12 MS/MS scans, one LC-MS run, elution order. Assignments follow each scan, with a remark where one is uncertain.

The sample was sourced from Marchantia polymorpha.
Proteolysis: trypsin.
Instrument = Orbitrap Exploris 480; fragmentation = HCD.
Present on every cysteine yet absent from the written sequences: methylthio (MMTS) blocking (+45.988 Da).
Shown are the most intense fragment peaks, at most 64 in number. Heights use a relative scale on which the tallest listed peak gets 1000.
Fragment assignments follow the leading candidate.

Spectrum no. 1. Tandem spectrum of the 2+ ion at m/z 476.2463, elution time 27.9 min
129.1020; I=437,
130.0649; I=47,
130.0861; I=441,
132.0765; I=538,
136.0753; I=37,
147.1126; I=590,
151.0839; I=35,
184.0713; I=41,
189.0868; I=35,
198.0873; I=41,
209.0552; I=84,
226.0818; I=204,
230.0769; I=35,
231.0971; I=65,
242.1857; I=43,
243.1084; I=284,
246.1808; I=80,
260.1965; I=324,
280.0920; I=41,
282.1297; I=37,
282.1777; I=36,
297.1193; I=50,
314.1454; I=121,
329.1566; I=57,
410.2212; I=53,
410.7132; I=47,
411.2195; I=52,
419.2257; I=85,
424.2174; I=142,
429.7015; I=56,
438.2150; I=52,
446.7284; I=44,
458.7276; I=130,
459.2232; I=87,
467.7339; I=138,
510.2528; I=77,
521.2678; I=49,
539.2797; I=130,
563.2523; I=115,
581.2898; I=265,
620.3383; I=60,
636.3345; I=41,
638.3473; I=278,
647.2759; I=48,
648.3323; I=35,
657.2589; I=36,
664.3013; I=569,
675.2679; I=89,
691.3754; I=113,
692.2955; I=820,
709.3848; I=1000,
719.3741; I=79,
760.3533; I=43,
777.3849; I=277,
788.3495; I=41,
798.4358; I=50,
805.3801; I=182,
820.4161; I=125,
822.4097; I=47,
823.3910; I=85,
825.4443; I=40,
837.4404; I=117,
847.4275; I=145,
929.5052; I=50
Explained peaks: 147.1126 [y1 +K]; 260.1965 [y2 +L]; 411.2195 [y3 +E(+21.98)]; 539.2797 [y4 +Q]; 638.3473 [y5 +V]; 709.3848 [y6 +A]; 837.4404 [y7 +Q]; 419.2257 [y7++]; 243.1084 [b2 +NQ]; 314.1454 [b3 +A]; 692.2955 [b6 +VQE(+21.98)]; 805.3801 [b7 +L]; 129.1020 [y1-H2O]; 130.0861 [y1-NH3]; 242.1857 [y2-H2O]; 521.2678 [y4-H2O]; 620.3383 [y5-H2O]; 691.3754 [y6-H2O]; 820.4161 [y7-NH3]; 410.2212 [y7-H2O++]; 410.7132 [y7-NH3++]; 226.0818 [b2-NH3]; 297.1193 [b3-NH3]; 675.2679 [b6-NH3]; 788.3495 [b7-NH3]; 664.3013 [a6]; 777.3849 [a7]; 467.7339 [precursor-NH3++]; 280.0920 [QE(+21.98) internal]
Matches:
1) NQAVQELK with a sodium ion in place of a proton (+21.982 Da); the site is not settled (90%)
Protein: Uncharacterized protein (AXG93_399s1250, A0A176WL04)

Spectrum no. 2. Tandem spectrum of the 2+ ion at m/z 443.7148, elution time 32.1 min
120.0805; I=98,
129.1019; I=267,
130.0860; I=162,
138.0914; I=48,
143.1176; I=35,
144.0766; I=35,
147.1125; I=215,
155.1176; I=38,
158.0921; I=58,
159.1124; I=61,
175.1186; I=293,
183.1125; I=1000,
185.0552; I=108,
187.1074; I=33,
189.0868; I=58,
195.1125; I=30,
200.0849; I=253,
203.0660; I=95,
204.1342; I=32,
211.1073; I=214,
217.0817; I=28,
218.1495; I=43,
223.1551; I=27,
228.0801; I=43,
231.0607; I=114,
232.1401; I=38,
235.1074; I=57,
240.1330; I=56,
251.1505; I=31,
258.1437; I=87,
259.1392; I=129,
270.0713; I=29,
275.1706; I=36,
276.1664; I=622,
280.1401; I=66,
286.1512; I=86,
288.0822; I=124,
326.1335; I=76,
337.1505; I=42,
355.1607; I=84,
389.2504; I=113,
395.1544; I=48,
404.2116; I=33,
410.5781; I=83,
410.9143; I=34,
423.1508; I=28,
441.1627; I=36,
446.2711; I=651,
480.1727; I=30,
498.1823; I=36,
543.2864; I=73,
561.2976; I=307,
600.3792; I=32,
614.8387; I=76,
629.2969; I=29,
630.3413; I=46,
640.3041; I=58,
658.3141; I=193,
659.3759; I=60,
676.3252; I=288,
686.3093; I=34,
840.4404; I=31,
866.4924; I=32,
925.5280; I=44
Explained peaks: 175.1186 [y1 +R]; 276.1664 [y2 +T]; 389.2504 [y3 +I]; 446.2711 [y4 +G]; 561.2976 [y5 +D]; 658.3141 [y6 +D(-18.01)]; 326.1335 [b3 +EVD(-18.01)]; 441.1627 [b4 +D]; 498.1823 [b5 +G]; 158.0921 [y1-NH3]; 259.1392 [y2-NH3]; 543.2864 [y5-H2O]; 640.3041 [y6-H2O]; 211.1073 [b2-H2O]; 423.1508 [b4-H2O]; 480.1727 [b5-H2O]; 270.0713 [D(-18.01)DG internal]
Matches:
1) EVD(-18.01)DGITR (55%)
2) E(-18.01)VDDGITR (30%)

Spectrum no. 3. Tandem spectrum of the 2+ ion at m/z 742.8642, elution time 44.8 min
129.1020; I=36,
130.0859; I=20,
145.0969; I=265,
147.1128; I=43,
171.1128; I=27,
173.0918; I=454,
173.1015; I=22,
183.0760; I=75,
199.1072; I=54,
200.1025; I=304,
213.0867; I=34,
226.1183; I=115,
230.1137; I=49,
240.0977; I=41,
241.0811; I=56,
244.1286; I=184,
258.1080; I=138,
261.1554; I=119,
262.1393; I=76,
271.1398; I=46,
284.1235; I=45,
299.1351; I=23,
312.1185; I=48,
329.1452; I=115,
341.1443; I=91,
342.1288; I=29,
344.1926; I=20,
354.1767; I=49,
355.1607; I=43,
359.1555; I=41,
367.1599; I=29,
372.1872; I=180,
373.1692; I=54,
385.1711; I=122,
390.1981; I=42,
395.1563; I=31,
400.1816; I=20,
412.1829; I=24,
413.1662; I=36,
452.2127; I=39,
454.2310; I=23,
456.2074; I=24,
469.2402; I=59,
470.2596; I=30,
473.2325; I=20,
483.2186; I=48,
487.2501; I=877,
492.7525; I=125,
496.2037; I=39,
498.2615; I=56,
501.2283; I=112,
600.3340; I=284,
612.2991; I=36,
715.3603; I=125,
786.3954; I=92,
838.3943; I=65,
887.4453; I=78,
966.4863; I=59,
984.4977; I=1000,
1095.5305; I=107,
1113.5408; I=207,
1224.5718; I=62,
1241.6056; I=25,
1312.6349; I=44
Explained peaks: 147.1128 [y1 +K]; 262.1393 [y2 +D]; 390.1981 [y3 +Q]; 487.2501 [y4 +P]; 600.3340 [y5 +L]; 715.3603 [y6 +D]; 786.3954 [y7 +A]; 887.4453 [y8 +T]; 984.4977 [y9 +P]; 492.7525 [y9++]; 1113.5408 [y10 +E]; 1241.6056 [y11 +Q]; 1312.6349 [y12 +A]; 173.0918 [b2 +TA]; 244.1286 [b3 +A]; 372.1872 [b4 +Q]; 501.2283 [b5 +E]; 1095.5305 [b11]; 129.1020 [y1-H2O]; 130.0859 [y1-NH3]; 373.1692 [y3-NH3]; 469.2402 [y4-H2O]; 966.4863 [y9-H2O]; 1224.5718 [y11-NH3]; 612.2991 [y11-H2O++]; 226.1183 [b3-H2O]; 354.1767 [b4-H2O]; 355.1607 [b4-NH3]; 483.2186 [b5-H2O]; 145.0969 [a2]; 344.1926 [a4]; 473.2325 [a5]; 171.1128 [PT-CO internal]; 199.1072 [PT internal]; 200.1025 [AQ internal]; 230.1137 [QE-CO internal]; 240.0977 [QE-H2O internal]; 258.1080 [QE internal]; 271.1398 [AAQ internal]; 329.1452 [AQE internal]; 341.1443 [PQD internal]; 385.1711 [PTAD internal]; 400.1816 [AAQE internal]; 454.2310 [DLPQ internal]; 456.2074 [QEPT internal]
Matches:
1) TAAQEPTADLPQDK (99%)
PTMs: none; Mass error: -1.1 ppm; Intensity explained: 88%; Bonds covered: 12 of 13; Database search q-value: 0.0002; Protein: Uncharacterized protein (MARPO_0081s0068, A0A2R6WKH0)

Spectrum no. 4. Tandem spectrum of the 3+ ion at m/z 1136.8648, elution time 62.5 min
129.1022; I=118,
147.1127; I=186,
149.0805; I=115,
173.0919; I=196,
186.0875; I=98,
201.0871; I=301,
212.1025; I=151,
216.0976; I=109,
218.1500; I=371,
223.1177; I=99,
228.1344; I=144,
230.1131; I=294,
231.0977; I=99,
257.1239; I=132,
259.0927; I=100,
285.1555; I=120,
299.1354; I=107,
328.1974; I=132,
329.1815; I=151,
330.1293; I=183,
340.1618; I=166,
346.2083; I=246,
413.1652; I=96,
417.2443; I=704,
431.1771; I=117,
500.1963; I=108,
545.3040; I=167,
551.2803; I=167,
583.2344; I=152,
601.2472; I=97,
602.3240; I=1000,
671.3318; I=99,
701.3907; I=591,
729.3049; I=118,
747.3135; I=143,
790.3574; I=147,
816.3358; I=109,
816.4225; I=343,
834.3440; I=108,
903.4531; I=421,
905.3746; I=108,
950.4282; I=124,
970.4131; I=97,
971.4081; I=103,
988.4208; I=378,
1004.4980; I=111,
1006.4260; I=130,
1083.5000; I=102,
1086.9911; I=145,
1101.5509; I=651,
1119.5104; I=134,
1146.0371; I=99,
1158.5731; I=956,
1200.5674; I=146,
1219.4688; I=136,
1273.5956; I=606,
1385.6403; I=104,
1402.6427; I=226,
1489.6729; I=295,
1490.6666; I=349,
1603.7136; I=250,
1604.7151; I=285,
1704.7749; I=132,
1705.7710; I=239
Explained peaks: 147.1127 [y1 +K]; 218.1500 [y2 +A]; 346.2083 [y3 +Q]; 417.2443 [y4 +A]; 545.3040 [y5 +Q]; 602.3240 [y6 +G]; 701.3907 [y7 +V]; 816.4225 [y8 +D]; 903.4531 [y9 +S]; 1004.4980 [y10 +T]; 1101.5509 [y11 +P]; 551.2803 [y11++]; 1158.5731 [y12 +G]; 1273.5956 [y13 +D]; 1402.6427 [y14 +E]; 1489.6729 [y15 +S]; 1603.7136 [y16 +N]; 1704.7749 [y17 +T]; 201.0871 [b2 +AE]; 330.1293 [b3 +E]; 431.1771 [b4 +T]; 747.3135 [b7 +STQ]; 834.3440 [b8 +S]; 905.3746 [b9 +A]; 1006.4260 [b10 +T]; 1119.5104 [b11 +I]; 129.1022 [y1-H2O]; 328.1974 [y3-H2O]; 329.1815 [y3-NH3]; 1086.9911 [y22-NH3++]; 413.1652 [b4-H2O]; 500.1963 [b5-H2O]; 601.2472 [b6-H2O]; 729.3049 [b7-H2O]; 816.3358 [b8-H2O]; 988.4208 [b10-H2O]; 1200.5674 [b12-H2O]; 1385.6403 [b14-H2O]; 173.0919 [a2]; 186.0875 [QG internal]; 212.1025 [TQ-H2O internal]; 216.0976 [QS internal]; 228.1344 [VQ internal]; 230.1131 [TQ internal]; 231.0977 [ET internal]; 257.1239 [QGA internal]; 259.0927 [EE internal]; 285.1555 [VQG internal]; 1490.6666 [y15 isotope]; 1604.7151 [y16 isotope]; 1705.7710 [y17 isotope]
Matches:
1) AEETSTQSATIVQGATQTNSEDGPTSDVGQAQAK selected as M+1 (98%)
PTMs: none; Intensity explained: 89%; Bonds covered: 25 of 33; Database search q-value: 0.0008

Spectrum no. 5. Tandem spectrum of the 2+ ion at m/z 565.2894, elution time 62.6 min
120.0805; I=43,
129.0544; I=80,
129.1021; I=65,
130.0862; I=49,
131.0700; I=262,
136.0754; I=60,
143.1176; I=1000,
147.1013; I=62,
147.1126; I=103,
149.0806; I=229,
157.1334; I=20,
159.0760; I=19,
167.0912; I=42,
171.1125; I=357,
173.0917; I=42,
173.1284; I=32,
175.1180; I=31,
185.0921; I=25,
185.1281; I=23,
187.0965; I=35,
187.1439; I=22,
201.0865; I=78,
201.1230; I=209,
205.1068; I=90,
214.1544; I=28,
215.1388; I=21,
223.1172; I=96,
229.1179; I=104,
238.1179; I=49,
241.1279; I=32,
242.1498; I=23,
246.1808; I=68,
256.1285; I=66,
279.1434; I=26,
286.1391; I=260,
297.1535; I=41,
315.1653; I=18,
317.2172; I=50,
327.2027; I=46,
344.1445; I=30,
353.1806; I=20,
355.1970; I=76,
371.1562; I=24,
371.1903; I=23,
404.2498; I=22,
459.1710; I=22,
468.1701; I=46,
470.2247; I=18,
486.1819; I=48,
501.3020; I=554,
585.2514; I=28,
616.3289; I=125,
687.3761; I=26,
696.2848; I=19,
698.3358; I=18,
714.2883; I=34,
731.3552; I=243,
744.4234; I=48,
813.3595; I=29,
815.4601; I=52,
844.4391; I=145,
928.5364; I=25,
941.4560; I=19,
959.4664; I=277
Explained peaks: 147.1126 [y1 +K]; 246.1808 [y2 +V]; 317.2172 [y3 +A]; 404.2498 [y4 +S]; 501.3020 [y5 +P]; 616.3289 [y6 +D]; 731.3552 [y7 +D]; 844.4391 [y8 +L]; 959.4664 [y9 +D]; 171.1125 [b2 +GL]; 286.1391 [b3 +D]; 813.3595 [b8]; 129.1021 [y1-H2O]; 130.0862 [y1-NH3]; 242.1498 [y5-H2O++]; 941.4560 [y9-H2O]; 143.1176 [a2]; 159.0760 [SA internal]; 185.0921 [PS internal]; 201.1230 [LD-CO internal]; 229.1179 [LD internal]; 238.1179 [PSA-H2O internal]; 256.1285 [PSA internal]; 344.1445 [DLD internal]; 355.1970 [PSAV internal]; 371.1562 [DPSA internal]; 459.1710 [DLDD internal]
Matches:
1) GLDLDDPSAVK (99%)
PTMs: none; Mass error: -1.8 ppm; Intensity explained: 68%; Bonds covered: 9 of 10; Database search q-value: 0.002; Protein: Uncharacterized protein (AXG93_399s1250, A0A176WL04)

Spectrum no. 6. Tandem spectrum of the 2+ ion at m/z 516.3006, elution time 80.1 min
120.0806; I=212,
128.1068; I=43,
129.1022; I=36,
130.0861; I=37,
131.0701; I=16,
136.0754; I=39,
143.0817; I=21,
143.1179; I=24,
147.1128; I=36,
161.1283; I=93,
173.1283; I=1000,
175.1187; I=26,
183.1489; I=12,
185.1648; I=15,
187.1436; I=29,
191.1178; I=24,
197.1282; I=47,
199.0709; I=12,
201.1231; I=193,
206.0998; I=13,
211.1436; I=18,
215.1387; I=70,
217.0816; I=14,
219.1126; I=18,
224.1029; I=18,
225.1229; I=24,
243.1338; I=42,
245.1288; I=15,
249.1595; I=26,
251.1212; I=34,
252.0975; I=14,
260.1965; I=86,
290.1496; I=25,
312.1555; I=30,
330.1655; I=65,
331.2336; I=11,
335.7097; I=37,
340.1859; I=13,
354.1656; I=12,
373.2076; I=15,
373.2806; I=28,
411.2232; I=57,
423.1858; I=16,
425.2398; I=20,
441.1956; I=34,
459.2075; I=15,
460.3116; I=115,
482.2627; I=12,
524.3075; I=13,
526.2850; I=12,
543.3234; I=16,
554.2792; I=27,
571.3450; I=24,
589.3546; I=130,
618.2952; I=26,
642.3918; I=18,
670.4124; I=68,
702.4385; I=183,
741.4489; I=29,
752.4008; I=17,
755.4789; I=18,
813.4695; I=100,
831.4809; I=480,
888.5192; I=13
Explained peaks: 147.1128 [y1 +K]; 260.1965 [y2 +I]; 331.2336 [y3 +A]; 670.4124 [y6 +PLE]; 335.7097 [y6++]; 741.4489 [y7 +A]; 888.5192 [y8 +F]; 143.0817 [b2 +AA]; 290.1496 [b3 +F]; 129.1022 [y1-H2O]; 130.0861 [y1-NH3]; 120.0806 [imm F]
Matches:
1) AAFAPLEAIK selected as M+1 (80%)
2) LSEIISLEK (5%)

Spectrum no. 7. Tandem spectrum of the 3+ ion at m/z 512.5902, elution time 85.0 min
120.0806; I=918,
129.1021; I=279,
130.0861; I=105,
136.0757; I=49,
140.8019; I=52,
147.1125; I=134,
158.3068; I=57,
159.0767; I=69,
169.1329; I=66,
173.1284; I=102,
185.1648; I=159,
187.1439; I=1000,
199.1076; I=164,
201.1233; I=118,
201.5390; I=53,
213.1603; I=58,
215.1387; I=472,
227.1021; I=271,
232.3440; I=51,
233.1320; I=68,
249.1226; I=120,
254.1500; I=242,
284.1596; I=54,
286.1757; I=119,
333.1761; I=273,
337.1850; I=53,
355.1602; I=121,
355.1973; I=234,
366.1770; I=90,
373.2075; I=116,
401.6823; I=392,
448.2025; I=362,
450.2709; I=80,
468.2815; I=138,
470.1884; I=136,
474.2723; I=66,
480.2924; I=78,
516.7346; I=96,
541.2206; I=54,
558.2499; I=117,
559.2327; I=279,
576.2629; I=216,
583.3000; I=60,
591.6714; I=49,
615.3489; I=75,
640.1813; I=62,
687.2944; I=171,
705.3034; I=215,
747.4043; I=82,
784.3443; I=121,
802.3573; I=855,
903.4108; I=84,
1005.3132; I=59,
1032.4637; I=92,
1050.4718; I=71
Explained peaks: 147.1125 [y1 +K]; 333.1761 [y3 +GE]; 448.2025 [y4 +N(+0.98)]; 576.2629 [y5 +Q]; 705.3034 [y6 +E]; 802.3573 [y7 +P]; 401.6823 [y7++]; 903.4108 [y8 +T]; 1050.4718 [y9 +F]; 215.1387 [b2 +TL]; 286.1757 [b3 +A]; 373.2075 [b4 +S]; 129.1021 [y1-H2O]; 130.0861 [y1-NH3]; 558.2499 [y5-H2O]; 559.2327 [y5-NH3]; 687.2944 [y6-H2O]; 784.3443 [y7-H2O]; 1032.4637 [y9-H2O]; 516.7346 [y9-H2O++]; 355.1973 [b4-H2O]; 468.2815 [b5-H2O]; 615.3489 [b6-H2O]; 187.1439 [a2]; 159.0767 [AS internal]; 173.1284 [SI-CO internal]; 199.1076 [TP internal]; 201.1233 [SI internal]; 227.1021 [PE internal]; 249.1226 [FT internal]; 355.1602 [PEQ internal]; 470.1884 [PEQN(+0.98) internal]; 120.0806 [imm F]
Matches:
1) TLASIFTPEQN(+0.98)GEK (99%)
PTMs: deamidation on N11; Mass error: -1.8 ppm; Intensity explained: 83%; Bonds covered: 11 of 13; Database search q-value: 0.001

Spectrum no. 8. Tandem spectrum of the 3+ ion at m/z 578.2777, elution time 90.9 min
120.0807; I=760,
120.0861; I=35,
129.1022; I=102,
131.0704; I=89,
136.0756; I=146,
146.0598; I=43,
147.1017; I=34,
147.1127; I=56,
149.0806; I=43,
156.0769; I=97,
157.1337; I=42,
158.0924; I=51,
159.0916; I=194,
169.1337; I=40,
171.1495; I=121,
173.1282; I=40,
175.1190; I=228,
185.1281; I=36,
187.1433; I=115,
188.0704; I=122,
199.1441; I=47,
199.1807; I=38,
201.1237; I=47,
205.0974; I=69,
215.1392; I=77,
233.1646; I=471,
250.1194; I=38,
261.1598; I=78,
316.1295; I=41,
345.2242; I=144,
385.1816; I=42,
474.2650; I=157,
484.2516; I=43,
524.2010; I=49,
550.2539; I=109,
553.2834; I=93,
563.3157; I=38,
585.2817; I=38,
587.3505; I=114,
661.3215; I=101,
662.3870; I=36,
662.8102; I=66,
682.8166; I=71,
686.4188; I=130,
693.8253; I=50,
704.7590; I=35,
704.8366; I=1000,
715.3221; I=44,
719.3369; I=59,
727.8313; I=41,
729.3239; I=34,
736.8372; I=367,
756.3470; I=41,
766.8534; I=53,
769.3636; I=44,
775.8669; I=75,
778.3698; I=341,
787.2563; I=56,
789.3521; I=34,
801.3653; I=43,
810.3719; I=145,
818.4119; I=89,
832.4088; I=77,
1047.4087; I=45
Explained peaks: 175.1190 [y1 +R]; 345.2242 [y3 +GL]; 474.2650 [y4 +E]; 587.3505 [y5 +I]; 686.4188 [y6 +V]; 585.2817 [y10++]; 736.8372 [y13++ +STD]; 810.3719 [y14++ +F]; 261.1598 [b2 +LF]; 1047.4087 [b9]; 158.0924 [y1-NH3]; 553.2834 [y10-CH4SO++]; 704.8366 [y13-CH4SO++]; 727.8313 [y13-H2O++]; 778.3698 [y14-CH4SO++]; 801.3653 [y14-H2O++]; 233.1646 [a2]; 120.0807 [imm F]
Matches:
1) LFSTDM(+15.99)QADVIEGLR, carrying a sodium ion in place of a proton (+21.982 Da) at an undetermined site (90%)
Protein: Uncharacterized protein (AXG93_399s1250, A0A176WL04)

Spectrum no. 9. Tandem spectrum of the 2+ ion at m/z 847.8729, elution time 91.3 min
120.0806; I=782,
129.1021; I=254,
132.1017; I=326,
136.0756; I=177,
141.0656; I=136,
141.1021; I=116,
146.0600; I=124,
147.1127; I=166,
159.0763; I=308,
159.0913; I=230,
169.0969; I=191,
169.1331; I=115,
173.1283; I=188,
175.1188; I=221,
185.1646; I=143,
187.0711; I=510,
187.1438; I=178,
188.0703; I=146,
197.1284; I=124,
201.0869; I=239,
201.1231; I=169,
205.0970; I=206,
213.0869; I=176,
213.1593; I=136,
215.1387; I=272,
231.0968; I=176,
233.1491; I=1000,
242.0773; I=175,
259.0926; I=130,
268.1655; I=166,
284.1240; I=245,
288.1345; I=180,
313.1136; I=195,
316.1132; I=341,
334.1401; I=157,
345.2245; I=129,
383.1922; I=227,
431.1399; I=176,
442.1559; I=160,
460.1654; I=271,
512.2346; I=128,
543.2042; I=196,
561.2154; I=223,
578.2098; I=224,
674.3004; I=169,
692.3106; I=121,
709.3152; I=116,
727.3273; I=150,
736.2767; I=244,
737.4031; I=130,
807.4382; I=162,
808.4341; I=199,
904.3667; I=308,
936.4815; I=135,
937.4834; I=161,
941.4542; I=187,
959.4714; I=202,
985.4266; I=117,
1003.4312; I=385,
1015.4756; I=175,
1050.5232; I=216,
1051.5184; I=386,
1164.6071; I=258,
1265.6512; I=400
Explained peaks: 132.1017 [y1 +L]; 233.1491 [y2 +T]; 692.3106 [y7]; 959.4714 [y10 +PAV]; 159.0763 [b2 +AS]; 736.2767 [b7]; 904.3667 [b9 +PA]; 1003.4312 [b10 +V]; 215.1387 [y2-H2O]; 674.3004 [y7-H2O]; 941.4542 [y10-H2O]; 141.0656 [b2-H2O]; 288.1345 [b3-H2O]; 985.4266 [b10-H2O]; 268.1655 [PAV internal]; 284.1240 [DPA internal]; 316.1132 [GEE internal]; 334.1401 [FGE internal]; 383.1922 [DPAV internal]; 431.1399 [GEED internal]; 120.0806 [imm F]
Matches:
1) ASFGEEDPAVN(+0.98)GSAETL (80%)

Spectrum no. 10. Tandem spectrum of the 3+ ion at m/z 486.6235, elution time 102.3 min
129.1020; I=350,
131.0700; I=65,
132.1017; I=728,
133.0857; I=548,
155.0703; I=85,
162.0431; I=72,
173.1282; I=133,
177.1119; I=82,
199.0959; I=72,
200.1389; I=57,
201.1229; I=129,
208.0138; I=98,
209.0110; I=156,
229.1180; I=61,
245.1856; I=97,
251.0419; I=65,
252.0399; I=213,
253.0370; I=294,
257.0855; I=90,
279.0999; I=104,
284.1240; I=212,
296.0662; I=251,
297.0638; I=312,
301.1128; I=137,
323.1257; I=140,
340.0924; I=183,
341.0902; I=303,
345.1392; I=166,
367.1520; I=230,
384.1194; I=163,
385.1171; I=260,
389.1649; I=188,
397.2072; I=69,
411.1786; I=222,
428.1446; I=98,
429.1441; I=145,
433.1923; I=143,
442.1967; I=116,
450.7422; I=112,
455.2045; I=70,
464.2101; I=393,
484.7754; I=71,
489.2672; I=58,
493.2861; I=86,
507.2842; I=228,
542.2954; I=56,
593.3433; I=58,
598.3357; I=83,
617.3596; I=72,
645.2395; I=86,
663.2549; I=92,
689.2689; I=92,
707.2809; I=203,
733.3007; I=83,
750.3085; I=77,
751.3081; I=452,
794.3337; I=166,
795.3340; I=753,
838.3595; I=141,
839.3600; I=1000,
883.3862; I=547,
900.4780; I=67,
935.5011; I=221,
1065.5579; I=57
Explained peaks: 132.1017 [y1 +L]; 245.1856 [y2 +L]; 200.1389 [b2 +KA]; 489.2672 [b5 +TST]; 617.3596 [b6 +K]; 900.4780 [b9 +PAD]; 450.7422 [b9++]; 507.2842 [b10++ +L]; 598.3357 [b12-H2O++]
Matches:
1) KATSTKPADLLSLL (90%)
PTMs: none; Mass error: -1.0 ppm; Intensity explained: 12%; Bonds covered: 7 of 13; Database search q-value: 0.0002

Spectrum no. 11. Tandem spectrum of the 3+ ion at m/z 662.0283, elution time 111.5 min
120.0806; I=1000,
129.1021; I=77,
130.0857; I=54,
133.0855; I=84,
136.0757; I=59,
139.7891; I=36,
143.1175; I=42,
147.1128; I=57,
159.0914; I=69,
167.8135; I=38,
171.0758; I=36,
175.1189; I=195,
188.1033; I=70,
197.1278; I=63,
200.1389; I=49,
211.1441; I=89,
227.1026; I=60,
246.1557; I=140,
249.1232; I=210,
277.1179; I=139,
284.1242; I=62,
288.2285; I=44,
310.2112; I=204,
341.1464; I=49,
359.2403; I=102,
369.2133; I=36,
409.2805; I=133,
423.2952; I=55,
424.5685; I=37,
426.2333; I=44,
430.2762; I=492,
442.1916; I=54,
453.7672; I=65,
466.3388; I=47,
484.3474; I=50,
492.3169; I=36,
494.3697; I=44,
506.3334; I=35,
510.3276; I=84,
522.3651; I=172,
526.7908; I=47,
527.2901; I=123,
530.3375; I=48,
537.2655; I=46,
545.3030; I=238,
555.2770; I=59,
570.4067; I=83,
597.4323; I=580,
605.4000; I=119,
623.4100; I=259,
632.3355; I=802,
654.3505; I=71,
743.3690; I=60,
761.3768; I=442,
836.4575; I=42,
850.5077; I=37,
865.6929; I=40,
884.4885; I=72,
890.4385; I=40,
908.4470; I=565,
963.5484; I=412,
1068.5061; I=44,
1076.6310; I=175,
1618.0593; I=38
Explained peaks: 175.1189 [y1 +R]; 246.1557 [y2 +A]; 359.2403 [y3 +I]; 430.2762 [y4 +A]; 545.3030 [y5 +N(+0.98)]; 632.3355 [y6 +S]; 761.3768 [y7 +E]; 908.4470 [y8 +F]; 211.1441 [b2 +IP]; 310.2112 [b3 +V]; 423.2952 [b4 +L]; 522.3651 [b5 +V]; 623.4100 [b6 +T]; 963.5484 [b10]; 1076.6310 [b11 +I]; 743.3690 [y7-H2O]; 890.4385 [y8-H2O]; 605.4000 [b6-H2O]; 494.3697 [a5]; 197.1278 [PV internal]; 227.1026 [PE internal]; 249.1232 [FE-CO internal]; 277.1179 [FE internal]; 284.1242 [PEG internal]; 341.1464 [PEGG internal]; 409.2805 [PVLV internal]; 510.3276 [PVLVT internal]; 120.0806 [imm F]
Matches:
1) IPVLVTPEGGIFESN(+0.98)AIAR (99%)
PTMs: deamidation on N15; Mass error: -2.3 ppm; Intensity explained: 72%; Bonds covered: 14 of 18; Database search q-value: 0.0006

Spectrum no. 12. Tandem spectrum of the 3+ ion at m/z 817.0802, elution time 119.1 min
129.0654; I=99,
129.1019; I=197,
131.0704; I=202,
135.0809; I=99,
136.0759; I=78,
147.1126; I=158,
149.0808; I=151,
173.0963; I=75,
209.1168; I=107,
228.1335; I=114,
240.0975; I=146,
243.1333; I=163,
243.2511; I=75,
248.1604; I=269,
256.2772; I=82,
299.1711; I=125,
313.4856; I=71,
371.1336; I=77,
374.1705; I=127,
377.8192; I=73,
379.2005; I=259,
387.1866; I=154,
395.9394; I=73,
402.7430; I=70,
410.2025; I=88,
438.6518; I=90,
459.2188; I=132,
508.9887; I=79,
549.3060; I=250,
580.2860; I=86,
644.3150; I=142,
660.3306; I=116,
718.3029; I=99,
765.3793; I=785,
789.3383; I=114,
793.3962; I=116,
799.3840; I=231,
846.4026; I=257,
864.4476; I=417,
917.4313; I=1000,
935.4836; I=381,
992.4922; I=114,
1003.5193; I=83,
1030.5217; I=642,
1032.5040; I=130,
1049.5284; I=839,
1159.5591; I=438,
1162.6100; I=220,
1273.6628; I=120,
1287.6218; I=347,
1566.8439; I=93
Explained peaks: 147.1126 [y1 +K]; 248.1604 [y2 +T]; 379.2005 [y3 +M]; 549.3060 [y5 +GI]; 765.3793 [y7 +SE]; 864.4476 [y8 +V]; 935.4836 [y9 +A]; 1049.5284 [y10 +N]; 1162.6100 [y11 +I]; 660.3306 [b6]; 846.4026 [b8 +AD]; 917.4313 [b9 +A]; 459.2188 [b9++]; 1030.5217 [b10 +L]; 1159.5591 [b11 +E]; 580.2860 [b11++]; 1287.6218 [b12 +Q]; 644.3150 [b12++]; 793.3962 [b15++ +INA]; 129.1019 [y1-H2O]; 1032.5040 [y10-NH3]; 228.1335 [IN internal]; 243.1333 [LE internal]; 299.1711 [INA internal]; 374.1705 [PFE internal]; 387.1866 [AVSE internal]
Matches:
1) KPFESAADALEQINAVSEGIMTK (99%)
PTMs: none; Mass error: -0.8 ppm; Intensity explained: 75%; Bonds covered: 14 of 22; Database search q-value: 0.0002; Protein: Nucleolar protein 56 (AXG93_2415s1090, A0A176VUP9)